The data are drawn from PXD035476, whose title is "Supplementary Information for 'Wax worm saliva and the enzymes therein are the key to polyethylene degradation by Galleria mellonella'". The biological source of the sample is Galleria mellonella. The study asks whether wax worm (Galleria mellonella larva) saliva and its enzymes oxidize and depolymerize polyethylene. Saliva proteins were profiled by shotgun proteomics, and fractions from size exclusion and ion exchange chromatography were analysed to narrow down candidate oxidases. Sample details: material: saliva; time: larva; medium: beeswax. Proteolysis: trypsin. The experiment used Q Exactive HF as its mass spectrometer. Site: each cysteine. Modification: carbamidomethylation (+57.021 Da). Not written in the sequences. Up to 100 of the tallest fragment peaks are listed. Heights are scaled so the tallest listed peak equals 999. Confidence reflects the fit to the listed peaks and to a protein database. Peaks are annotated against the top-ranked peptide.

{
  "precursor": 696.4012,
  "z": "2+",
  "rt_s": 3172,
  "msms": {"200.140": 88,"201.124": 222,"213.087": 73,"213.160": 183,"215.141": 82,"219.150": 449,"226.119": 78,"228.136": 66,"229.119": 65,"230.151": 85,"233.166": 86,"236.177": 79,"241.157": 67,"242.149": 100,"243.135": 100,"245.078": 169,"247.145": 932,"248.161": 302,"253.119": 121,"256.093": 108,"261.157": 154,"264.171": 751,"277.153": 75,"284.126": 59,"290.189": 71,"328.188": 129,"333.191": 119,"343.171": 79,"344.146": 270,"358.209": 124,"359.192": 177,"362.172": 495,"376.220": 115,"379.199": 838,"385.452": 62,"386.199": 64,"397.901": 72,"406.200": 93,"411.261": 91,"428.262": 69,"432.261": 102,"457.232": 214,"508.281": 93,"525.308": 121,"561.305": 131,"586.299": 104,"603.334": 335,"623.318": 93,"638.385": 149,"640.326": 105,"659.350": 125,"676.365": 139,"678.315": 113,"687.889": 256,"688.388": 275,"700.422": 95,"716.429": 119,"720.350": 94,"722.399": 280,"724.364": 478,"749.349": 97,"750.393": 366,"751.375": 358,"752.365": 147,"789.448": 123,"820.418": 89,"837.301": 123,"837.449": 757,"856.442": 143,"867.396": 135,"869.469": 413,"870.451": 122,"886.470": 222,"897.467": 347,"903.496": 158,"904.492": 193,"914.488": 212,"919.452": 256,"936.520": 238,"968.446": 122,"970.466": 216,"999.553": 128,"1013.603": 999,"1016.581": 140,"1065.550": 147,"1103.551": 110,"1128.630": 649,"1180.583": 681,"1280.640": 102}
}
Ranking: unknown